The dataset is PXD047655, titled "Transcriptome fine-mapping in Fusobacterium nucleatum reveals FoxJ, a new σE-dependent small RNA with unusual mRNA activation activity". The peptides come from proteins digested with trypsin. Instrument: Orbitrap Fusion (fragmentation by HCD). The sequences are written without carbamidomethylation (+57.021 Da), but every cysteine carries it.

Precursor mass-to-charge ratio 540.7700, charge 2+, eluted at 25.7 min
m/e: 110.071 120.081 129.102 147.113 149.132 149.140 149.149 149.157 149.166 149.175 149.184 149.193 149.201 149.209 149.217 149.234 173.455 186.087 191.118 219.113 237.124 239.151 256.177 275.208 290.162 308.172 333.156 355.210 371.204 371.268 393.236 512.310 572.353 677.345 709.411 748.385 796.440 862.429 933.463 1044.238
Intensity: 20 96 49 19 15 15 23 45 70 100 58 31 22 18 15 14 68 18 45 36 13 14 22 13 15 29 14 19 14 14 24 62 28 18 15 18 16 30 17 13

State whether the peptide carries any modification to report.
None to report.

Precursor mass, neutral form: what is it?
(m/z − 1.00728) × 2 = 1079.525 Da.

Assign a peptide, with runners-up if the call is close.
FANASDAEKK (firm)

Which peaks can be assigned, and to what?
| m/z | ion |
|---|---|
| 120.081 | imm. F |
| 129.102 | y1-H2O |
| 191.118 | a2 |
| 219.113 | b2 |
| 862.429 | y8 |
| 147.113 | y1 |
| 677.345 | y6 |
| 748.385 | y7 |
| 933.463 | y9 |
| 333.156 | b3 |
| 275.208 | y2 |

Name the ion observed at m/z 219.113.
The annotation at m/z 219.113 is b2, which stands for the first 2 residues (FA), charge 1+.